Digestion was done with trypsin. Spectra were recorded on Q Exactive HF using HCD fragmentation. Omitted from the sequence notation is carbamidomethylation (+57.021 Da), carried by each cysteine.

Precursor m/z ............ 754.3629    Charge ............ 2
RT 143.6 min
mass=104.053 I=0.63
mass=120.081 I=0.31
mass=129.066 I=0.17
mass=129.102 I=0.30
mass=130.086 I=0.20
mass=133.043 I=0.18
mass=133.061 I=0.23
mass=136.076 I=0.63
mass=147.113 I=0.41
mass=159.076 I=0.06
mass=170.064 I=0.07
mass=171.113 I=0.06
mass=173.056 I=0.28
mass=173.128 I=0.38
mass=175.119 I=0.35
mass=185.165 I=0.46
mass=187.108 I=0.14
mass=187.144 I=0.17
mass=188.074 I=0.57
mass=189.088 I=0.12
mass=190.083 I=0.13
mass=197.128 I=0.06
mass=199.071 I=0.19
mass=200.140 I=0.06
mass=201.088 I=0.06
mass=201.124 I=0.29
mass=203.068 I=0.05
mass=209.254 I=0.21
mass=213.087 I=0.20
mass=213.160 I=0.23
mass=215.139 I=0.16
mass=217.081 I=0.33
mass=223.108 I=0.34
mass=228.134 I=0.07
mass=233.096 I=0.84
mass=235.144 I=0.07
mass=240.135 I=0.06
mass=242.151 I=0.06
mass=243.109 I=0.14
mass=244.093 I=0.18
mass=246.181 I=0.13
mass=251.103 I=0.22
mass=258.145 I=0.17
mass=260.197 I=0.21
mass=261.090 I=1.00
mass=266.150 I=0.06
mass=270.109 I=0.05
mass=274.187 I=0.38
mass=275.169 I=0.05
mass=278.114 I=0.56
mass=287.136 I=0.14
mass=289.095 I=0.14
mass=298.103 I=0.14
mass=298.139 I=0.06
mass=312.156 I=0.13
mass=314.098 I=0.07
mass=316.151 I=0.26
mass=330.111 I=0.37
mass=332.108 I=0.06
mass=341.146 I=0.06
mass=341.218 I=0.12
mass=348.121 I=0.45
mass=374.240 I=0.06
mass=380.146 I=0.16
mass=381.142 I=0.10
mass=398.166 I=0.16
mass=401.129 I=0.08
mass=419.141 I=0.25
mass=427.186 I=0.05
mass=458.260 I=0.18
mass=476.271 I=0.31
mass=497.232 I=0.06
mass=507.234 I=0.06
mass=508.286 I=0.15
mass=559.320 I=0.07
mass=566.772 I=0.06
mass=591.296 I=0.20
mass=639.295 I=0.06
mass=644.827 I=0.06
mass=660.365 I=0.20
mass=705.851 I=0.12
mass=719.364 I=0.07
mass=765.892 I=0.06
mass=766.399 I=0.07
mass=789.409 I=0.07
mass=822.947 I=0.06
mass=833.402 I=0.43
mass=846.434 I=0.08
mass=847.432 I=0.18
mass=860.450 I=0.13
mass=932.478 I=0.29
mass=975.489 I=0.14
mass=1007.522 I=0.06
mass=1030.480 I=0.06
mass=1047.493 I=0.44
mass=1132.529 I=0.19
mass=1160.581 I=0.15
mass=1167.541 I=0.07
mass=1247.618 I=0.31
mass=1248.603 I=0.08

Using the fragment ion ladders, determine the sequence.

The neutral mass is 1506.711 Da for the 2+ precursor at m/z 754.3629.

y ladder from the C-terminus, baseline water + proton = 19.018:
y1 147.113: +128.095 = K
y2 260.197: +113.084 = L/I
y4 476.271: +216.074 = maybe D + T, or E + S; order not shown
y5 591.296: +115.025 = D
y6 719.364: +128.068 = Q
y7 833.402: +114.038 = N
y8 932.478: +99.076 = V
y9 1047.493: +115.015 = D
y10 1160.581: +113.088 = L/I
y11 1247.618: +87.037 = S
From the last y ion to the intact peptide (MH+): 260.10 = maybe E + M, or L/I + M(+15.99), or P + Y; order not shown

b series read N-terminus first; origin at a proton (1.007):
b2 261.090: +260.083 = maybe E + M; order not shown
b3 348.121: +87.031 = S

So far the sequence reads [260.083 Da]SLDVNQD[216.074 Da]LK, with masses in place of the unread parts. Leu and Ile weigh the same, so both are written L.

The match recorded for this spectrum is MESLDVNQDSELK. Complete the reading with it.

The gap of 260.083 is ME, calculated 260.083.
The gap of 216.074 is SE, calculated 216.075.
Whole peptide: calculated 1506.687 Da, measured 1506.711.

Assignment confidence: good
Fragment annotation: y1 at 147.113, y2 at 260.197, y4 at 476.271, y5 at 591.296, y6 at 719.364, y7 at 833.402, y8 at 932.478, y9 at 1047.493, y10 at 1160.581, y11 at 1247.618, b2 at 261.090, b3 at 348.121, y1-H2O at 129.102, y1-NH3 at 130.086, y4-H2O at 458.260, y9-NH3 at 1030.480, b3-H2O at 330.111, a2 at 233.096, SLD-H2O internal at 298.139, DSE-H2O internal at 314.098, SLD internal at 316.151, DSE internal at 332.108, M immonium at 104.053